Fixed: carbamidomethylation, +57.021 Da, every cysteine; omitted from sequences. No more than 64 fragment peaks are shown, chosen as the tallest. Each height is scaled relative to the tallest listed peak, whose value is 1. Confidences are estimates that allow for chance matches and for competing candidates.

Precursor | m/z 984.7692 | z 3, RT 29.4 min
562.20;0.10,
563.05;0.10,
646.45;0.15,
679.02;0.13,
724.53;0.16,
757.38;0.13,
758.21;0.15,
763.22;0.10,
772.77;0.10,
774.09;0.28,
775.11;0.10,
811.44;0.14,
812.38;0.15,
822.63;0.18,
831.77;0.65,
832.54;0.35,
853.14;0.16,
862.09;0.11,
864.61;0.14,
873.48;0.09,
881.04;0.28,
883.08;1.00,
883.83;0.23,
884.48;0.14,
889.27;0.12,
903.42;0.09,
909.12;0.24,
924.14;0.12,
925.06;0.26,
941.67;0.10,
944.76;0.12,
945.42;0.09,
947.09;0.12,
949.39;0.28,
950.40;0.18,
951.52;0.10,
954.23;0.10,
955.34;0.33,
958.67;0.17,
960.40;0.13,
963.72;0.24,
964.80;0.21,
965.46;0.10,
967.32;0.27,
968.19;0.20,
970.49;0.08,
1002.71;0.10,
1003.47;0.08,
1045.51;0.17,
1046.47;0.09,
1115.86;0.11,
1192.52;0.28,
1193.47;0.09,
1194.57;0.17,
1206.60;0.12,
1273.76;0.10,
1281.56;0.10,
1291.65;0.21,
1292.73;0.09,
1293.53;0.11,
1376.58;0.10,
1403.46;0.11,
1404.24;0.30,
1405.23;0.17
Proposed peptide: SKGGNVGYGEPSDQADVVM(ox)SM(ox)STDDFVK
Probability: 0.90
Chemical formula: C122H190N32O49S2; Calculated monoisotopic mass: 2951.2801 Da; Bonds covered: 9 of 27; Source protein: Hydroxysteroid dehydrogenase-like protein 2 (HSDL2, A0A0D9RIT0); Residues: 351-378; Order not shown by the fragments: S1-E10, S12-D13, A15-V17, S22-K28
Peak assignments:
y6 or b15(2+): 724.53
y7: 811.44
b17(2+): 831.77
y15(2+): 853.14
b18(2+): 881.04
b10: 949.39
b10+i: 950.40
y17(2+): 954.23
y8: 958.67
y18(2+): 1002.71
y9: 1045.51
y10: 1192.52
y10+i: 1193.47
y11: 1291.65
y11+i: 1292.73
b14: 1376.58

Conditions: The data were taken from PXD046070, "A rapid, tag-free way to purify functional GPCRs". The specimen is from Chlorocebus aethiops. The sample: material: affinity-purified beta2 adrenergic receptor fractions, gel band; treatment: Galpha C-terminal peptide affinity purification. Peptides were produced with trypsin as the protease. Fragmentation was carried out by CID, with Orbitrap Fusion as the instrument. Expect fragment mass errors of up to 0.5 m/z.